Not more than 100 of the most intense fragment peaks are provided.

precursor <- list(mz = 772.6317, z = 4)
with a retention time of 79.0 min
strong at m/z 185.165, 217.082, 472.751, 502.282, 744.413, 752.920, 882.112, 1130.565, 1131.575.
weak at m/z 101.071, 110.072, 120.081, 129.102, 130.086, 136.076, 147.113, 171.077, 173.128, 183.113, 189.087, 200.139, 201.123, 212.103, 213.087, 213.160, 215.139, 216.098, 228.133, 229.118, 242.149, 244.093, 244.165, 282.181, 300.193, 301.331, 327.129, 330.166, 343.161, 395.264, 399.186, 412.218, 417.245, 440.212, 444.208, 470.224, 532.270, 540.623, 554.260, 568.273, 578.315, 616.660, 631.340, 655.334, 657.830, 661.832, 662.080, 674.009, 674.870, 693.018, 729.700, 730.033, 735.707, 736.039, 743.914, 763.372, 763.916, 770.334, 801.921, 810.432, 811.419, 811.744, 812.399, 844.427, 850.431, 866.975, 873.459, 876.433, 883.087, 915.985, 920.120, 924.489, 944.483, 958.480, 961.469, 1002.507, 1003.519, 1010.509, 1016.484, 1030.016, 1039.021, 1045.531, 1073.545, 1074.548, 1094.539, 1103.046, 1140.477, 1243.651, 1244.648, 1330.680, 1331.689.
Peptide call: TDLNPDNLQGGDDLDPNYVLSSRVRTGR
Reliability: 90%
Next best: none in contention
Precursor mass error: -1.3 ppm
Bond coverage: 12 of 27
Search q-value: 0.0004
From protein: Creatine kinase B-type (Ckb, Q04447)
Taxon: Mus musculus
Measured neutral mass: 3086.498 Da
What each peak is: Imm-Q at 101.071; Imm-Y at 136.076; a2 at 189.087; b2 at 217.082; int VLS-H2O at 282.181; int VLS at 300.193; int NPD at 327.129; b3 at 330.166; int DLN at 343.161; int DLNP at 440.212; b4 at 444.208; y13+++ at 502.282; y14+++ at 540.623; int PDNLQ at 568.273; y15+++ at 578.315; y16+++ at 616.660; y18+++ at 674.009; y19+++ at 693.018; y20+++ at 735.707; y20+++ 13C at 736.039; y13-H2O++ at 743.914; y13-NH3++ at 744.413; y13++ at 752.920; b7 at 770.334; y14-NH3++ at 801.921; y14++ at 810.432; y22+++ at 811.419; y15++ at 866.975; y24+++ at 882.112; y25+++ at 920.120; y16++ at 924.489; y18++ at 1010.509; y19-H2O++ at 1030.016; y19++ at 1039.021; y20-NH3++ at 1094.539; y20++ at 1103.046

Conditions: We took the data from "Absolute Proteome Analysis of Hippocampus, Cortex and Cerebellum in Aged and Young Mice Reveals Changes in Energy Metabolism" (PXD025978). Organism(s): Mus musculus. Sample details: strain: C57BL/10J; extract: SDS lysate, MED FASP LysC and trypsin digest. Cleavage enzyme: trypsin. Fragmentation by HCD; spectra measured on Q Exactive HF.